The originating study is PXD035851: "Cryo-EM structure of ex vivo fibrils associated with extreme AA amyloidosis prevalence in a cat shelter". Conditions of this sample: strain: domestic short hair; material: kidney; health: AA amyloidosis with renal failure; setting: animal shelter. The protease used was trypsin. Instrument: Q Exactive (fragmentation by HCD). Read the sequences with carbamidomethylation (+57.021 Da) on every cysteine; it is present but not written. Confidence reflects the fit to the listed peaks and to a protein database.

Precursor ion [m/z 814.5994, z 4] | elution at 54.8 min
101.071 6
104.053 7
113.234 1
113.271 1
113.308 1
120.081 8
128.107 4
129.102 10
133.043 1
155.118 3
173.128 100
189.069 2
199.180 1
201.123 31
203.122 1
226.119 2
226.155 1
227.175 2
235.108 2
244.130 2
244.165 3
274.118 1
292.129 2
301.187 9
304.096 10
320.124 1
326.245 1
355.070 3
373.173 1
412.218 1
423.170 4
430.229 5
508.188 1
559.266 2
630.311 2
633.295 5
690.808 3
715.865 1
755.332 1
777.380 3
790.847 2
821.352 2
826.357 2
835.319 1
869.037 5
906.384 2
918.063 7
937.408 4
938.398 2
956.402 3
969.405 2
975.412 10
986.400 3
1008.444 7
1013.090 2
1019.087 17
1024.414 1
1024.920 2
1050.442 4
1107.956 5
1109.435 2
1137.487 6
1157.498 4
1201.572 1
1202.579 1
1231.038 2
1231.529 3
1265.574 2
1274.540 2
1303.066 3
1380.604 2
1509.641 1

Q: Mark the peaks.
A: 104.053 [imm. M], 120.081 [imm. F], 129.102 [y1-H2O], 133.043 [imm. C(cam)], 173.128 [a2], 189.069 [internal-MG], 201.123 [b2], 226.155 [y2-H2O], 235.108 [internal-SF], 244.130 [internal-DK], 244.165 [y2], 274.118 [internal-FGS-H2O], 292.129 [internal-FGS], 301.187 [y3], 304.096 [internal-MGD], 320.124 [internal-GDF], 373.173 [internal-EDK], 412.218 [y4-H2O], 430.229 [y4], 508.188 [internal-EACF], 559.266 [y5], 630.311 [y6], 633.295 [y11^2], 690.808 [y12^2], 755.332 [y13^2], 777.380 [y7], 790.847 [y14^2], 826.357 [y15^2], 869.037 [y23^3], 906.384 [y16^2], 918.063 [y24^3], 937.408 [y8], 938.398 [b17^2], 956.402 [y25^3], 975.412 [y26^3], 986.400 [y17^2], 1008.444 [y9], 1019.087 [y27^3], 1050.442 [y18^2], 1107.956 [y19^2], 1137.487 [y10], 1157.498 [y20^2], 1231.038 [y21^2], 1231.529 [y21^2+i], 1265.574 [y11], 1274.540 [y22^2], 1303.066 [y23^2], 1380.604 [y12], 1509.641 [y13]

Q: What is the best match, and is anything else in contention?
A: TVMGDFGSFVDKCCAAEDKEACFAEEGPK
Conf.: almost certain, 99%

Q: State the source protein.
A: Albumin (ALB, P49064), residues 570 to 598.

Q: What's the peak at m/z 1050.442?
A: You are looking at y18^2 at m/z 1050.442, which corresponds to the last 18 residues (KCCAAEDKEACFAEEGPK), charge 2+.

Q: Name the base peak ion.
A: m/z 173.128 is due to a2, that is, the first 2 residues (TV), charge 1+, minus CO.